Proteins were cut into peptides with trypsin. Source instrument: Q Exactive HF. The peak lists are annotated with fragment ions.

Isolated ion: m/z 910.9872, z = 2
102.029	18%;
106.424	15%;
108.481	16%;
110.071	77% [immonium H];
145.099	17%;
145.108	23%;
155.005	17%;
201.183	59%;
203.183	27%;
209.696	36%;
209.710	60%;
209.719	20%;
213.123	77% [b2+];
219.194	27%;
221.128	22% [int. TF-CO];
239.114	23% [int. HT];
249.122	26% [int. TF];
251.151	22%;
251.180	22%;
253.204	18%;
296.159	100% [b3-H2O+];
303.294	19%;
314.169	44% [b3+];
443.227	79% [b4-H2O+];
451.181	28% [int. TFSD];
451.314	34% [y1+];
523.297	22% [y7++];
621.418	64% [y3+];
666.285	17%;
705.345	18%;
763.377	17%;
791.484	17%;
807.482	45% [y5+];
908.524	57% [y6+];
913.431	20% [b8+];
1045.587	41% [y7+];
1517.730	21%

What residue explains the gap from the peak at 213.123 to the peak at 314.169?
Between the peaks lies a gap of 101.046, matching threonine (T), for which the residue mass is 101.048.

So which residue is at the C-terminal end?
Lysine (K).

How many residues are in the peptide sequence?
A total of 14 residues.

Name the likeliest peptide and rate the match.
(ac)-AVTFSDLHTADGLK(itraq8), 99%

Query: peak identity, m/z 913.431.
The ion observed at m/z 913.431 is b8+. It represents the first 8 residues (AVTFSDLH), charge 1+.

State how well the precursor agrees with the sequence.
Calc. m/z 910.9884, error -1.3 ppm.

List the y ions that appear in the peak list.
y1, y3, y5, y6 and y7.